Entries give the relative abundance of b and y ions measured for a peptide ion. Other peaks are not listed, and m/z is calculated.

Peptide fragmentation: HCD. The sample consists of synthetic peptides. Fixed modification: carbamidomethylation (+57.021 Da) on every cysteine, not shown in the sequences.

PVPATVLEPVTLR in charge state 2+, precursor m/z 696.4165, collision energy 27
175.119(1) y1
197.128(12) b2
288.203(1) y2
294.181(1) b3
365.218(2) b4
389.251(1) y3
414.253(1) y7++
466.266(2) b5
488.319(1) y4
514.311(1) y9++
549.830(1) y10++
565.334(2) b6
585.372(17) y5
598.356(100) y11++
647.890(3) y12++
678.419(1) b7
714.414(15) y6
807.461(1) b8
827.499(22) y7
926.567(8) y8
1027.615(12) y9
1098.652(4) y10
1195.704(24) y11
1294.773(1) y12

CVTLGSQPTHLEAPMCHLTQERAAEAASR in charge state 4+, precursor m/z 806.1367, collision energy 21
260.106(48) b2
361.154(23) b3
474.238(6) b4
531.260(4) b5
541.258(2) b10++
609.958(4) y16+++
618.292(2) b6
633.637(6) y17+++
651.842(2) y12++
662.322(5) b12++
697.840(6) b13++
720.371(3) y13++
746.350(5) b7
746.367(5) b14++
760.032(2) y20+++
800.386(25) y14++
826.065(21) y22+++
843.403(3) b8
897.762(12) y24+++
914.433(12) y16++
916.770(58) y25+++
949.952(5) y17++
954.464(27) y26+++
988.147(100) y27+++
1014.473(4) y18++
1016.974(2) b18++
1071.015(3) y19++
1323.636(3) b12

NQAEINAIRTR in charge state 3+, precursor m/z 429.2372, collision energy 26
175.119(2) y1
216.638(1) y3++
243.109(10) b2
273.180(1) y4++
276.167(1) y2
308.698(2) y5++
314.146(2) b3
365.720(13) y6++
422.262(23) y7++
443.188(1) b4
486.783(46) y8++
505.773(1) b9++
522.301(100) y9++
545.352(1) y4
556.273(1) b5
586.331(6) y10++
616.389(1) y5
730.432(1) y6

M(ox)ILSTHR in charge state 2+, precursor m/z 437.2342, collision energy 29
175.119(86) y1
261.127(16) b2
307.174(1) y5++
312.178(44) y2
374.211(12) b3
413.226(8) y3
500.258(58) y4
613.342(100) y5
726.426(9) y6

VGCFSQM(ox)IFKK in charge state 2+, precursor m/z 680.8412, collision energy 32
147.113(44) y1
157.097(20) b2
275.208(48) y2
317.128(100) b3
422.276(54) y3
449.247(4) y7++
464.196(5) b4
522.781(16) y8++
535.360(20) y4
551.228(3) b5
602.796(64) y9++
631.307(97) y10++
679.287(4) b6
682.396(20) y5
810.454(18) y6
826.322(5) b7
897.486(88) y7
939.406(6) b8
1044.555(62) y8
1086.475(7) b9
1204.585(10) y9
1214.570(3) b10
1261.607(18) y10

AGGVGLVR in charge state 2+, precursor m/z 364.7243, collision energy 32
129.066(20) b2
175.119(36) y1
186.087(18) b3
272.184(1) y5++
274.187(7) y2
285.156(1) b4
387.271(6) y3
444.293(100) y4
543.361(11) y5
600.383(26) y6
657.404(37) y7

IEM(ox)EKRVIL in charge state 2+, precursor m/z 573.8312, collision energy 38
132.102(16) y1
243.134(75) b2
245.186(17) y2
314.729(7) y5++
379.250(5) y6++
390.169(11) b3
402.208(23) b6++
451.742(20) b7++
452.768(27) y7++
500.355(46) y4
508.284(42) b8++
517.289(33) y8++
628.450(100) y5
757.493(90) y6
803.408(12) b6
902.476(16) b7
904.528(44) y7
1015.560(7) b8
1033.571(25) y8

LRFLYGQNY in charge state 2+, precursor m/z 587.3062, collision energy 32
182.081(39) y1
270.192(17) b2
296.124(31) y2
347.208(1) b5++
375.719(3) b6++
417.261(12) b3
424.183(1) y3
439.748(4) b7++
481.204(1) y4
496.769(1) b8++
530.345(64) b4
644.267(2) y5
693.408(100) b5
750.430(49) b6
878.488(91) b7
992.531(38) b8
1060.521(1) y8

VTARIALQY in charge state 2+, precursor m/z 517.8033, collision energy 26
182.081(48) y1
201.123(16) b2
306.695(8) b6++
310.140(18) y2
363.237(12) b7++
423.224(4) y3
427.266(26) b8++
428.262(5) b4
541.346(8) b5
612.383(42) b6
725.467(100) b7
763.446(2) y6
834.483(19) y7
853.525(69) b8
935.531(10) y8